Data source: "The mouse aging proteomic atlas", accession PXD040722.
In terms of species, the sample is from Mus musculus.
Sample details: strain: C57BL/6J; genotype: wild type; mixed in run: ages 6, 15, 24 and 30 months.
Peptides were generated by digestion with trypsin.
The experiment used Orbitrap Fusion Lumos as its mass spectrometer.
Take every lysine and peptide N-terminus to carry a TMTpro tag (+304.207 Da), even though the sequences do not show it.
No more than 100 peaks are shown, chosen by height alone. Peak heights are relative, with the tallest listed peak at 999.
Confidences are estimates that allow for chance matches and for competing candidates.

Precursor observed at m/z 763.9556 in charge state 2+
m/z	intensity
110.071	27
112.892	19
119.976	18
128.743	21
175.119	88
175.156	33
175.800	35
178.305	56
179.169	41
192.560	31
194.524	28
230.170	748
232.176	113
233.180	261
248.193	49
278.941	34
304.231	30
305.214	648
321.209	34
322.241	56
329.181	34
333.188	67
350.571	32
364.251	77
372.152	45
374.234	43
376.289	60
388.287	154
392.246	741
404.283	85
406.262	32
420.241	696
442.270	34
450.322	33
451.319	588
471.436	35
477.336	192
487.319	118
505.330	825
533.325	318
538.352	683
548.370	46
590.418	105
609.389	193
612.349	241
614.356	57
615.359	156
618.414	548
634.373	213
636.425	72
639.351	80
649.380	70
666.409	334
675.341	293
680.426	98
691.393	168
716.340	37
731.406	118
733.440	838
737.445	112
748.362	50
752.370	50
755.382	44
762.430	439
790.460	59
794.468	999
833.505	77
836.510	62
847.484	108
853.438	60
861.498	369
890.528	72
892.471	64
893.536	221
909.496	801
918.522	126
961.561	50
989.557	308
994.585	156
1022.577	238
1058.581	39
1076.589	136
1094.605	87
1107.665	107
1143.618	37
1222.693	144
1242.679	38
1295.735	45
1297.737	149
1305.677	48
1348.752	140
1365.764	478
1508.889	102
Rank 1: DITGAVQSK (good); alternatively DITGVAQSK (speculative)
Modified residues: only the fixed ones | Elemental formula: C54[13C]14H117N13[15N]4O21 | Calculated mass: 1525.8961 Da | Precursor mass error: +0.4 ppm | Matched intensity: 41% | Bond coverage: 7 of 8 | Protein: Nuclear receptor coactivator 6 (Ncoa6, Q9JL19) | Position in protein: 2054-2062 | Species: Mus musculus | Neutral mass: 1525.897 Da
Fragment annotation, taking the likeliest candidate: 505.330 (a2); 392.246 (a1); 420.241 (b1); 538.352 (y2); 305.214 (tag ion); 451.319 (y1); 861.498 (b6); 666.409 (y3); 533.325 (b2); 989.557 (b7); 893.536 (y6); 634.373 (b3); 691.393 (b4); 994.585 (y7); 1076.589 (b8); 1107.665 (y8); 833.505 (a6); 649.380 (y3-NH3); 836.510 (y5); 961.561 (a7); 374.234 (y4-H2O 2+); 1058.581 (b8-H2O); 329.181 (internal-TGAV)